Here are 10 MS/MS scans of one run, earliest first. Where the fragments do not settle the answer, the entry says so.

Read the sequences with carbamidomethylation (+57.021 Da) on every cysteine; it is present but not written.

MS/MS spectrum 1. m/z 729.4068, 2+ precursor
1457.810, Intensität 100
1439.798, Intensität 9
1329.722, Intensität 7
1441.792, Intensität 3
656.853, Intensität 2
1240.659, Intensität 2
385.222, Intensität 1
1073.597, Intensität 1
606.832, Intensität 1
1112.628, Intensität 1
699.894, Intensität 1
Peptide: RLDRLEETVQAK, probable, 90%
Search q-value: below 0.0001 | From protein: Coronin-1A (CORO1A, P31146) | Residues: 450-461
Labelled peaks:
1073.597 → y9
385.222 → b3
1112.628 → b9
1240.659 → b10
1457.810 → precursor

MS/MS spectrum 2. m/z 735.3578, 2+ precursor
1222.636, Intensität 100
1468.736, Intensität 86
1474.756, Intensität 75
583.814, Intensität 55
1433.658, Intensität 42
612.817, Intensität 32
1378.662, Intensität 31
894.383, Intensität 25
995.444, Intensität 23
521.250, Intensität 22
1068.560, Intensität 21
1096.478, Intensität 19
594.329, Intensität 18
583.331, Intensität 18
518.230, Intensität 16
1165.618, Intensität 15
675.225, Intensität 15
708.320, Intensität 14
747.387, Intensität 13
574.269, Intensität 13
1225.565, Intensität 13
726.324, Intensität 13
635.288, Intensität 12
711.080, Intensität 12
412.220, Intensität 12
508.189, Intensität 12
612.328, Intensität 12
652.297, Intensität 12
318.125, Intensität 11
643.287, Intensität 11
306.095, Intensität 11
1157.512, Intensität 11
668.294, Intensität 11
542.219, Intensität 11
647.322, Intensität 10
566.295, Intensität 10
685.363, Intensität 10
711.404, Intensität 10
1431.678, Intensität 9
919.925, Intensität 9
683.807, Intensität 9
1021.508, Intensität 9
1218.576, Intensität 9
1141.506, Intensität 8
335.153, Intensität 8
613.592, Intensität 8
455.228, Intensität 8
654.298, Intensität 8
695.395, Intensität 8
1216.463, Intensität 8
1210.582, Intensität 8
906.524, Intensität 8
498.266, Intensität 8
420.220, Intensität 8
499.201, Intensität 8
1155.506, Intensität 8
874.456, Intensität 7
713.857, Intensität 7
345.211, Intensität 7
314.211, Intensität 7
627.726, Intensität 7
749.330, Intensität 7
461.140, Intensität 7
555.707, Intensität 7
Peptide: SCGPPPQLSNGEVK, probable, 90%
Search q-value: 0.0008 | From protein: Complement factor H-related protein 5 (CFHR5, Q9BXR6) | Residues: 207-220
Labelled peaks:
874.456 → y8
1068.560 → y10
1165.618 → y11
1222.636 → y12
499.201 → b5

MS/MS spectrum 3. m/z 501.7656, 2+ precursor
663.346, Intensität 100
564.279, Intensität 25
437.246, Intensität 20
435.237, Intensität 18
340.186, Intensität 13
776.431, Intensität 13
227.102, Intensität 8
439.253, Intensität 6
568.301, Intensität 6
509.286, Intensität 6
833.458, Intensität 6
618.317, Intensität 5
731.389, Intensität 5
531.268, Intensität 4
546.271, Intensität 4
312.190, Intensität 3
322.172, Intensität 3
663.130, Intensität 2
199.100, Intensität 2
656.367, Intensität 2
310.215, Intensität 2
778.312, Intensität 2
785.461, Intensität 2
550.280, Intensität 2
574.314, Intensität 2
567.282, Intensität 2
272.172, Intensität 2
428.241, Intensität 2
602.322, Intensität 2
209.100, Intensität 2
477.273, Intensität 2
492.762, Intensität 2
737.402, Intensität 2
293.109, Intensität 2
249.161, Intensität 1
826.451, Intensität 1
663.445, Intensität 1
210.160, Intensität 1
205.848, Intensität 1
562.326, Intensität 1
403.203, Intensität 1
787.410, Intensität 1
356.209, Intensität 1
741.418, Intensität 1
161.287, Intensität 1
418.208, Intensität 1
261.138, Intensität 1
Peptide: EPLPEYVR, likely, 80%
Labelled peaks:
663.346 → y5
776.431 → y6
227.102 → b2
340.186 → b3
437.246 → b4
428.241 → y7-H2O++
322.172 → b3-H2O
312.190 → a3
492.762 → precursor-H2O++

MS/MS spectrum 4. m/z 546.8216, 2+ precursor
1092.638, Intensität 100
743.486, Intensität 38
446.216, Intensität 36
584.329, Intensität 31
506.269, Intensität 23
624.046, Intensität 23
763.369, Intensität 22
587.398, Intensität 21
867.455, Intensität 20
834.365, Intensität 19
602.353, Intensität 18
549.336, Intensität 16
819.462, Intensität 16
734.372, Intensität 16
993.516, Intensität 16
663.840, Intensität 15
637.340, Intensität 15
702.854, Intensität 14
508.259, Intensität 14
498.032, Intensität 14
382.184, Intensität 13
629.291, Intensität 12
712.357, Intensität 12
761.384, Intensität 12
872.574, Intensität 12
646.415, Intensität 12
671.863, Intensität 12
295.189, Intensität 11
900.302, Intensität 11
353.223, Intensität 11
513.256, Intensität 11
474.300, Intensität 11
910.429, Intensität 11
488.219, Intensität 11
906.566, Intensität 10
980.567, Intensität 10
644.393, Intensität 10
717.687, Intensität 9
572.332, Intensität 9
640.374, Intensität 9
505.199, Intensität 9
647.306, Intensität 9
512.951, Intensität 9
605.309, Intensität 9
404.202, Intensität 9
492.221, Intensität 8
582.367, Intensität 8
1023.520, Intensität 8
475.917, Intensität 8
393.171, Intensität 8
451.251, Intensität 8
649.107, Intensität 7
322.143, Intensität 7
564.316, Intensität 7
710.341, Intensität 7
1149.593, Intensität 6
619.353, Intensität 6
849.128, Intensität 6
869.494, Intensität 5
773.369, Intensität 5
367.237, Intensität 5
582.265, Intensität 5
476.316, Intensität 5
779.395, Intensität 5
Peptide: VSYVGLVTVR, probable, 90%
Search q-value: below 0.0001 | From protein: IgGFc-binding protein (FCGBP, Q9Y6R7) | Residues: 525-534
Labelled peaks:
474.300 → y4
587.398 → y5
743.486 → y7
906.566 → y8
506.269 → b5
619.353 → b6
819.462 → b8

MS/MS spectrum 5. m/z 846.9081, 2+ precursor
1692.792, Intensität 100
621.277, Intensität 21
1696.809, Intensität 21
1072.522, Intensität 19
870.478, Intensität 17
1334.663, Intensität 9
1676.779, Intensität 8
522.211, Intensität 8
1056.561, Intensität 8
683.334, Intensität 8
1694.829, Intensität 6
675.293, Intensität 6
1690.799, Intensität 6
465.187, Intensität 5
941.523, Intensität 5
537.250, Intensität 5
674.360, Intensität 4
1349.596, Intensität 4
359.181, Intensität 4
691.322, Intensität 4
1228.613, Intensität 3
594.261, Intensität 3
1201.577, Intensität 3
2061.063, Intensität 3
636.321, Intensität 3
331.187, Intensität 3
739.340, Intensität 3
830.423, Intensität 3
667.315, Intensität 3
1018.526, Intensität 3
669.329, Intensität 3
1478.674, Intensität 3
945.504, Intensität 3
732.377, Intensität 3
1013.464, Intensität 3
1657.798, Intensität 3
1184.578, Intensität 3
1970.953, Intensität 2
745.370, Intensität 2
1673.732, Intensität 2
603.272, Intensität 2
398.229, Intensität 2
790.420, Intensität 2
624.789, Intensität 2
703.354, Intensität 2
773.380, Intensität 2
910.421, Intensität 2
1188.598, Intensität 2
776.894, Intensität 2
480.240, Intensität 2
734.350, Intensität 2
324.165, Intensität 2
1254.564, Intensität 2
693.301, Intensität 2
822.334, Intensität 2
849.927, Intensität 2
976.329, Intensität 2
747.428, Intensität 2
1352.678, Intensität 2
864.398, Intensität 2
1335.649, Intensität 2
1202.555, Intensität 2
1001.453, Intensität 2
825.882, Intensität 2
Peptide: MGAVFMDAPVSGGVGAAR, probable, 90%
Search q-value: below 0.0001 | From protein: 3-hydroxyisobutyrate dehydrogenase, mitochondrial (HIBADH, P31937) | Residues: 150-167
Labelled peaks:
674.360 → y8
870.478 → y10
941.523 → y11
1056.561 → y12
1334.663 → y14
359.181 → b4
1001.453 → b10-H2O
1202.555 → b13-H2O

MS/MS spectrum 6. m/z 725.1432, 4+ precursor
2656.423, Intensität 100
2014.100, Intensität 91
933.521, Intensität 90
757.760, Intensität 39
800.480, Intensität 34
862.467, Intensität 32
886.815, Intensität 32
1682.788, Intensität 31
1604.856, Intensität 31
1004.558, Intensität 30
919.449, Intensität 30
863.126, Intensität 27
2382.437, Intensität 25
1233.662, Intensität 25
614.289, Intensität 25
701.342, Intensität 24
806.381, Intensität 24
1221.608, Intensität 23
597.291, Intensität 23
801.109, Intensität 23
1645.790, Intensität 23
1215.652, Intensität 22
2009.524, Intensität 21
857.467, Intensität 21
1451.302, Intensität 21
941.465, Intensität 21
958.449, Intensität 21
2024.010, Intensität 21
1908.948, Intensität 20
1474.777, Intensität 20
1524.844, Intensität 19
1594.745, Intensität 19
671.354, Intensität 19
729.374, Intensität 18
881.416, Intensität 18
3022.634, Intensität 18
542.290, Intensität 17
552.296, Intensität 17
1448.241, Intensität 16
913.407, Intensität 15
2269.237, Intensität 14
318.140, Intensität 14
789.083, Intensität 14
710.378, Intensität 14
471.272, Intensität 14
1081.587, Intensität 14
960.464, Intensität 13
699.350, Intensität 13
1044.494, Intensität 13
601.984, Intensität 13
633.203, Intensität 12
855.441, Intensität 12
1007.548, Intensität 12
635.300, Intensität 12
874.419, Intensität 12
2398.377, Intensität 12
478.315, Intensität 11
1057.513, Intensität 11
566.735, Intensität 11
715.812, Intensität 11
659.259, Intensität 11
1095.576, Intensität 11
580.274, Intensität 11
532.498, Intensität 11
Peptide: AAVAWEAGKPLSIEEIEVAPPKAHEVR, probable, 90%
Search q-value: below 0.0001 | From protein: Alcohol dehydrogenase class-3 (ADH5, P11766) | Residues: 10-36
Labelled peaks:
933.521 → y8
1004.558 → y9
1474.777 → y13
601.984 → y16+++
2014.100 → y18
1007.548 → y18++
862.467 → y23+++
2656.423 → y24
699.350 → b7
1215.652 → y11-NH3
2269.237 → b22-H2O

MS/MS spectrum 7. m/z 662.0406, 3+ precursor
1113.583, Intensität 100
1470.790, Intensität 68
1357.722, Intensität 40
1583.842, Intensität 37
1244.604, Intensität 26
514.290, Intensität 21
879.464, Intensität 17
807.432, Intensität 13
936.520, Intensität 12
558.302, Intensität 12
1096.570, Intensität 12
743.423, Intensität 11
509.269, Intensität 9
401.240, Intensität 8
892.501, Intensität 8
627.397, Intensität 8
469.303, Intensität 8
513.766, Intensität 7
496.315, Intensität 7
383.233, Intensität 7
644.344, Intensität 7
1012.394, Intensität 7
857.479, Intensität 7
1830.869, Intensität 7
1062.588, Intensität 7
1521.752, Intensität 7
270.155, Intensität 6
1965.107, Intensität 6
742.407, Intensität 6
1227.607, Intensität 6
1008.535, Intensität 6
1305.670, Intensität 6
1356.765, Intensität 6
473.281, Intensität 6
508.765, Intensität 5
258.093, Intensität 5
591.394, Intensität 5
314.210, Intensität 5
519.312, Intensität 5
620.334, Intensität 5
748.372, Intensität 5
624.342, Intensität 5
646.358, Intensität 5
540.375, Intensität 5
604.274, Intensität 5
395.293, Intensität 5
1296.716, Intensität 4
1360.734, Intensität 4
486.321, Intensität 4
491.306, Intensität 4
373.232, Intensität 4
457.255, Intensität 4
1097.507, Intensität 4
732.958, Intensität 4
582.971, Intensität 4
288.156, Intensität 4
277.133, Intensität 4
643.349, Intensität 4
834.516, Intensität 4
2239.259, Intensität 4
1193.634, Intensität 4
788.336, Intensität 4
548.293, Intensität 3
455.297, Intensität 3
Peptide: LSSLIILMPHHVEPLER, confident, 99%
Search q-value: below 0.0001 | From protein: Serpin H1 (SERPINH1, P50454) | Residues: 264-280
Labelled peaks:
514.290 → y4
643.349 → y5
742.407 → y6
879.464 → y7
508.765 → y8++
1113.583 → y9
1244.604 → y10
1357.722 → y11
1583.842 → y13
892.501 → y15++
624.342 → y16+++
288.156 → b3
401.240 → b4
627.397 → b6
1470.790 → b13
1096.570 → y9-NH3
548.293 → y9-H2O++
1227.607 → y10-NH3
383.233 → b4-H2O
496.315 → b5-H2O

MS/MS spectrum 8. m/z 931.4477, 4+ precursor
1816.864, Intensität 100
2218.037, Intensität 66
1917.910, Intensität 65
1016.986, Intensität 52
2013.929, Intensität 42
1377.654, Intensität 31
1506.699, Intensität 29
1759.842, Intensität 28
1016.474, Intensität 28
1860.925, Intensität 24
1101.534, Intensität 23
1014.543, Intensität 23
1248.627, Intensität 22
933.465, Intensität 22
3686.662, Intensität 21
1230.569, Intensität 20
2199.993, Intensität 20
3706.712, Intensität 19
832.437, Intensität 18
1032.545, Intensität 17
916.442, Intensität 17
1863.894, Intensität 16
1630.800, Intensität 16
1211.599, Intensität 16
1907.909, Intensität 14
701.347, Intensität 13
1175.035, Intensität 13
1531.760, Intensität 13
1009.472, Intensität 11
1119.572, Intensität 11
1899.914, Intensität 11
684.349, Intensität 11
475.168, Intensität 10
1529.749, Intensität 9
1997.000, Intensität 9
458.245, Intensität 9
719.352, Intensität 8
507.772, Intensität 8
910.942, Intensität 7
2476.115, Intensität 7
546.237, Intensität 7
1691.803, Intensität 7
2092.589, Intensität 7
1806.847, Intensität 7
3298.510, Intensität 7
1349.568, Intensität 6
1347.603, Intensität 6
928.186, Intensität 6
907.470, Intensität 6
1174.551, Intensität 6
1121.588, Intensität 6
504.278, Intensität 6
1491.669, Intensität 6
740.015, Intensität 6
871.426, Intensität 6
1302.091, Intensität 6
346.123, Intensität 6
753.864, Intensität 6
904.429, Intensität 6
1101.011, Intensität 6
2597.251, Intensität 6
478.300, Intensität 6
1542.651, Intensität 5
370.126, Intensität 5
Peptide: YFAHSILTVSEEEWNTGQTYTCVVAHEALPNR, probable, 90%
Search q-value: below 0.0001 | From protein: Immunoglobulin mu heavy chain (P0DOX6) | Residues: 515-546
Labelled peaks:
907.470 → y8
1529.749 → y13
1630.800 → y14
719.352 → b6
832.437 → b7
933.465 → b8
1032.545 → b9
1119.572 → b10
1248.627 → b11
1377.654 → b12
1506.699 → b13
753.864 → b13++
1806.847 → b15
1907.909 → b16
871.426 → y15-NH3++
1899.914 → y17-NH3
2013.929 → y18-NH3
2199.993 → y19-NH3
701.347 → b6-H2O
458.245 → b8-H2O++
1014.543 → b9-H2O
507.772 → b9-H2O++
346.123 → internal SEE
475.168 → internal SEEE

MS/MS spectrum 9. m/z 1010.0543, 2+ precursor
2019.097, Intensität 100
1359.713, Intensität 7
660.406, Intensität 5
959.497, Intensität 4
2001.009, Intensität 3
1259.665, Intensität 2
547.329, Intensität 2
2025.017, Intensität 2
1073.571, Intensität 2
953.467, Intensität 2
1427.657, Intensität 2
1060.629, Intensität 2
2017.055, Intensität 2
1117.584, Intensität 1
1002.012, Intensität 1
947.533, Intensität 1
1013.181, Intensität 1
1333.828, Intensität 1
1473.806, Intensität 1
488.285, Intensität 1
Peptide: SKFALITWIGENVSGLQR, possible, 60%
Labelled peaks:
959.497 → y9
1359.713 → y12
547.329 → b5
660.406 → b6
947.533 → b8
1060.629 → b9

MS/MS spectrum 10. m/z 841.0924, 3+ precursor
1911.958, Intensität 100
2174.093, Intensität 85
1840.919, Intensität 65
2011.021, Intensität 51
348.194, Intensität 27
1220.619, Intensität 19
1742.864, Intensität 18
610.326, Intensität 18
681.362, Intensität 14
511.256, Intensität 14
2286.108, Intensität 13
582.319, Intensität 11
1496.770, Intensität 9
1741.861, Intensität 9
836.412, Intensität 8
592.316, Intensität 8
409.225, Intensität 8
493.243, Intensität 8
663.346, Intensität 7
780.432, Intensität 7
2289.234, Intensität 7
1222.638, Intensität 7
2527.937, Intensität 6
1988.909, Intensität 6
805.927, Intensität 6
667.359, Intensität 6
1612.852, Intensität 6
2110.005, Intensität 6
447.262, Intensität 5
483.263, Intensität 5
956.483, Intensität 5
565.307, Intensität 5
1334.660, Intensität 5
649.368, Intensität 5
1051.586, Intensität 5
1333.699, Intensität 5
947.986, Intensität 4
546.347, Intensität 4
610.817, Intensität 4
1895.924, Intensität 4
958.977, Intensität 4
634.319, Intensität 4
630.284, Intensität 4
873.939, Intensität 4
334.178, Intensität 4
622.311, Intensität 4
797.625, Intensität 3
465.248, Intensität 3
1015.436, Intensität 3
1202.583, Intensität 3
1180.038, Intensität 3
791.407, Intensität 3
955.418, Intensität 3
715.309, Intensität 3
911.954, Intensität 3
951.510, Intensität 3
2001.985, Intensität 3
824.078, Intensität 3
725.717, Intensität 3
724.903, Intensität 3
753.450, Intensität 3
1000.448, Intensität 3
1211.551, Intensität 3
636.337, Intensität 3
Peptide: SFIYVAVMNYLPTLEFSHPHR, confident, 99%
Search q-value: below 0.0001 | From protein: 5'-3' exonuclease PLD3 (PLD3, Q8IV08) | Residues: 320-340
Labelled peaks:
1220.619 → y10
610.817 → y10++
1333.699 → y11
667.359 → y11++
1496.770 → y12
1840.919 → y15
1911.958 → y16
956.483 → y16++
2011.021 → y17
2174.093 → y18
348.194 → b3
511.256 → b4
610.326 → b5
681.362 → b6
780.432 → b7
1612.852 → b14
911.954 → y15-H2O++
493.243 → b4-H2O
592.316 → b5-H2O
663.346 → b6-H2O
483.263 → a4
334.178 → internal YVA
447.262 → internal IYVA

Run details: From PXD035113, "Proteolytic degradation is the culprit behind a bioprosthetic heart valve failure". Sampled organism(s): Homo sapiens. The study asks which factors drive structural valve deterioration of bioprosthetic heart valves fixed with ethylene glycol diglycidyl ether (EGDE) instead of glutaraldehyde. Proteomes of EGDE-treated bioprosthetic valves explanted because of structural valve deterioration were compared with native aortic valves excised for calcific aortic valve disease. The digest was prepared with trypsin. Analysis was carried out on maXis.